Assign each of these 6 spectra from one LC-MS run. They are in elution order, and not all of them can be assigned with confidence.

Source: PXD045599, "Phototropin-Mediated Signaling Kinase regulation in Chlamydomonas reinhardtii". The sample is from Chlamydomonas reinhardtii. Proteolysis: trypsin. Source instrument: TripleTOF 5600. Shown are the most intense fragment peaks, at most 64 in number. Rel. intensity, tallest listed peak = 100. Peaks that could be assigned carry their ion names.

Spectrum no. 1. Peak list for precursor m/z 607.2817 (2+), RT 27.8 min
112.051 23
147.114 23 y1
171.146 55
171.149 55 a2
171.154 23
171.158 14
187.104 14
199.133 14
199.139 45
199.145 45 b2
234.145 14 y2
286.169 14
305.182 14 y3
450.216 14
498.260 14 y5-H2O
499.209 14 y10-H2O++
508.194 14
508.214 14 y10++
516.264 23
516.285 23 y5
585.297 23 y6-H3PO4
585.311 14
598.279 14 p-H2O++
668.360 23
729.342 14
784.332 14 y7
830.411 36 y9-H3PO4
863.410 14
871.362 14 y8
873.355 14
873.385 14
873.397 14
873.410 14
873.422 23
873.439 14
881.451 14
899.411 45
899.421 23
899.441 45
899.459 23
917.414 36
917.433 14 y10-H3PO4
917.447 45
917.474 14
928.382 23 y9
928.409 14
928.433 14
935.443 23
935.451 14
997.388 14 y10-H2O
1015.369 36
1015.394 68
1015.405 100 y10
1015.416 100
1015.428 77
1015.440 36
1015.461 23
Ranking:
1) VVSGSTS(+79.97)PNASK: 0.95
Stretches of unproven order: T6-S7, P8-N9

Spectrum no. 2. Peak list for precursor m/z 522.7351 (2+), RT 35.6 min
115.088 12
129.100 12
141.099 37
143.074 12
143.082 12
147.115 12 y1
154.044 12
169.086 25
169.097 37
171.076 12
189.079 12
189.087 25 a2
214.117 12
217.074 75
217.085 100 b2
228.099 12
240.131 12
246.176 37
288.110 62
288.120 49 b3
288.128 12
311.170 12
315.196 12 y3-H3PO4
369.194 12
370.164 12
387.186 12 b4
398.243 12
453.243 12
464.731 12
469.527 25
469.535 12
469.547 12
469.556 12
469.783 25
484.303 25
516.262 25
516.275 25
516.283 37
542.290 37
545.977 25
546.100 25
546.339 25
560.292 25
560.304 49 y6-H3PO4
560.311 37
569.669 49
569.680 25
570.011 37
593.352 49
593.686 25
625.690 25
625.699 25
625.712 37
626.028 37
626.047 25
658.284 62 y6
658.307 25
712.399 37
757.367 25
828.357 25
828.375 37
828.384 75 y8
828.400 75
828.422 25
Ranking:
1) SEAVGSTS(+79.97)VK: 0.45
2) SEAVGS(+79.97)TSVK: 0.25
3) SEAVGST(+79.97)SVK: 0.25
Same sequence; the site is what is uncertain.

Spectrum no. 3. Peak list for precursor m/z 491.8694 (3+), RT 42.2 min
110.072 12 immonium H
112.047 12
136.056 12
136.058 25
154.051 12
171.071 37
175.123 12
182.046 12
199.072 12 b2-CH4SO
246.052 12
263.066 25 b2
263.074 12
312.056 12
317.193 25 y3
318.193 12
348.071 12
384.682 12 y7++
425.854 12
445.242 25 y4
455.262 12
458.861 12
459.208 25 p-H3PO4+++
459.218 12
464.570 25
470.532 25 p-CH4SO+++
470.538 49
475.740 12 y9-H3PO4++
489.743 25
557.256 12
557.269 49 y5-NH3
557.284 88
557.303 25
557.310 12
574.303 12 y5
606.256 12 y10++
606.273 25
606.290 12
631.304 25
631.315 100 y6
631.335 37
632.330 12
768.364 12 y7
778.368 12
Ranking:
1) DM(+15.99)YS(+79.97)IHGEQAAR: 0.98
Stretches of unproven order: D1-M2, Y3-I5, A10-R12

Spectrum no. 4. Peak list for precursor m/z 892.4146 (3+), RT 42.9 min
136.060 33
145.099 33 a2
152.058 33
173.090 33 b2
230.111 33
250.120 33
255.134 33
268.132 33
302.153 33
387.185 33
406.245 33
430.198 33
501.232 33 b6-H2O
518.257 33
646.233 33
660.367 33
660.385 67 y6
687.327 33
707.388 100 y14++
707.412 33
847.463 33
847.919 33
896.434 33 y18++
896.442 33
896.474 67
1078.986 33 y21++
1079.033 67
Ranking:
1) TAASSTPST(+79.97)PGGS(+79.97)PPGTASSRPPPPPR: 0.35
2) TAASSTPS(+79.97)TPGGS(+79.97)PPGTASSRPPPPPR: 0.10
3) TAASST(+79.97)PSTPGGS(+79.97)PPGTASSRPPPPPR: 0.05
Same sequence; the site is what is uncertain.

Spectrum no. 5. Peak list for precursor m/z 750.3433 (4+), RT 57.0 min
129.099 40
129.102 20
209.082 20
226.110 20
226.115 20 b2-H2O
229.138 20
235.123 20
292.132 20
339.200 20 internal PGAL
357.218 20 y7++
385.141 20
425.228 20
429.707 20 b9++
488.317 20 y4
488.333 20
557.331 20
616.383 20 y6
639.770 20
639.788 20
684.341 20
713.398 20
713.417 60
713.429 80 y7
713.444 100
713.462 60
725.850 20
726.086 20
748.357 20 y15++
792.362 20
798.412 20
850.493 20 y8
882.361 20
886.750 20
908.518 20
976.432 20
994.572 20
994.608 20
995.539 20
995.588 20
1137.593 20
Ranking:
1) DKGGAAKDDESS(+79.97)YVEDDAASGHPGALLSR: 0.20
2) DKGGAAKDDES(+79.97)SYVEDDAASGHPGALLSR: 0.20
3) DKGGAAKDDESSY(+79.97)VEDDAASGHPGALLSR: 0.15
Same sequence; the site is what is uncertain.

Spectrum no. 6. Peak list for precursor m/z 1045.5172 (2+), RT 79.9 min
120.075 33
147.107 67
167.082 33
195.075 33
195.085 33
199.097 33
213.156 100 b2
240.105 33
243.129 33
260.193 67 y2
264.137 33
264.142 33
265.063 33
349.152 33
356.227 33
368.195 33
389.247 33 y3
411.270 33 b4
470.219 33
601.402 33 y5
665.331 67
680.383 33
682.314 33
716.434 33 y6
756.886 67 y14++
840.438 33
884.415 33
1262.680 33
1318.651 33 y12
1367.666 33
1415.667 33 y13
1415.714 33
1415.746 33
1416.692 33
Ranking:
1) VLTPS(+79.97)PPGSIDDDDVLELK: 0.45
2) VLT(+79.97)PSPPGSIDDDDVLELK: 0.40
Same sequence; the site is what is uncertain.